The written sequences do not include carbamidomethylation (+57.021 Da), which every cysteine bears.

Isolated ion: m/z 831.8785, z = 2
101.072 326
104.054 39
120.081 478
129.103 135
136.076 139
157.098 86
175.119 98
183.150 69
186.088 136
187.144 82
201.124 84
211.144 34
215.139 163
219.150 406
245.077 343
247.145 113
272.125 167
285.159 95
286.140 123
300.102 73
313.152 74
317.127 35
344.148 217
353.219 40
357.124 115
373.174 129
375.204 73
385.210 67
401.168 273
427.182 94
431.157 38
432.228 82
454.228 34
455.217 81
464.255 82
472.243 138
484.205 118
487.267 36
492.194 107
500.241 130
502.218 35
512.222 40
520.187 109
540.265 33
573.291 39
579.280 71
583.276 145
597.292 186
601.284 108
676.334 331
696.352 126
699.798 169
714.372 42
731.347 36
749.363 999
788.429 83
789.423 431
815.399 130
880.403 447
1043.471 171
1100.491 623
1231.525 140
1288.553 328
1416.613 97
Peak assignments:
- y1 +R, 175.12
- y7, 749.36
- y8 +M, 880.40
- y9 +Y, 1043.47
- y10 +G, 1100.49
- y11 +M, 1231.53
- y12 +G, 1288.55
- y13 +Q, 1416.61
- b2 +FV, 247.15
- b3 +Q, 375.20
- b4 +G, 432.23
- y7-H2O, 731.35
- y13-H2O²⁺, 699.80
- a2, 219.15
- int QG, 186.09
- int VQG, 285.16
- int QGM, 317.13
- imm. Q, 101.07
- imm. M, 104.05
- imm. F, 120.08
- imm. Y, 136.08
Sequence: FVQGMGYMPSASMTR (99%)
Formula: C71H111N19O21S3 | Mass error: +3.6 ppm | Intensity explained: 50% | Cleavages seen: 8 of 14 | Observed mass: 1661.742 Da

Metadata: Species sampled: Homo sapiens. Snap-frozen tissue washed in PBS, lysed in 8 M urea with sonication, trypsin digested, C18 cleanup; 1 µg peptides on nano-LC Q Exactive, 240 min gradient, label-free DDA. Sample conditions: material: brain tumor tissue; clinical group: meningioma. Enzyme used for proteolysis: trypsin. MS instrument: Q Exactive | fragmentation: HCD.